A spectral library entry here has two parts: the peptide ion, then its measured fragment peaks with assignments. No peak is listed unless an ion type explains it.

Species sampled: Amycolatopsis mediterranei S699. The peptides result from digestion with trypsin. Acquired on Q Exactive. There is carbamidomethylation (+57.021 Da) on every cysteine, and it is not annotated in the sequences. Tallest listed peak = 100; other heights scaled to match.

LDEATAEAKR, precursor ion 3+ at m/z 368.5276
84.045 17 imm E-H2O
84.081 21 imm K-NH3
86.097 100 imm L/I
88.040 4 imm D
102.055 11 imm E
112.087 4 imm R-NH3
175.119 30 y(1)
201.123 17 a(2)
229.118 7 b(2)
316.115 4 internal DEA
329.191 9 y(6)-H2O++
338.191 8 y(6)++
373.712 9 y(7)++
374.250 9 y(3)
429.222 9 y(8)-H2O++
438.231 4 y(8)++
495.746 3 y(9)++
503.294 14 y(4)
556.318 7 y(5)-H2O
574.332 21 y(5)
657.367 21 y(6)-H2O
675.377 24 y(6)
746.412 15 y(7)
ID confidence: 0.99

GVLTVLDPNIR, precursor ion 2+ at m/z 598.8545
86.097 100 imm L/I
129.102 30 a(2)
157.097 19 b(2)
173.129 16 internal TV-CO
175.119 6 y(1)
197.129 8 internal LT-H2O
201.123 52 internal TV
215.139 9 internal LT
229.118 29 internal LD
270.182 10 b(3)
271.182 8 y(2)-NH3
353.219 25 b(4)-H2O
371.231 5 b(4)
499.297 97 y(4)
614.333 8 y(5)
727.407 36 y(6)
826.474 18 y(7)
927.517 7 y(8)
ID confidence: 0.99

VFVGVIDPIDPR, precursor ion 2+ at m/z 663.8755
120.081 14 imm F
129.102 2 internal VG-CO
157.096 2 internal VG
175.119 8 y(1)
211.144 1 internal PI
219.149 31 a(2)
247.144 32 b(2)
255.144 1 y(2)-NH3
256.166 7 internal VGV
272.171 100 y(2)
304.165 4 internal FVG
326.170 3 internal IDP
346.212 2 b(3)
375.238 5 a(4)
403.232 8 b(4)
597.334 23 y(5)
712.360 5 y(6)
825.445 7 y(7)
981.531 6 y(9)
1080.612 1 y(10)
ID confidence: 0.99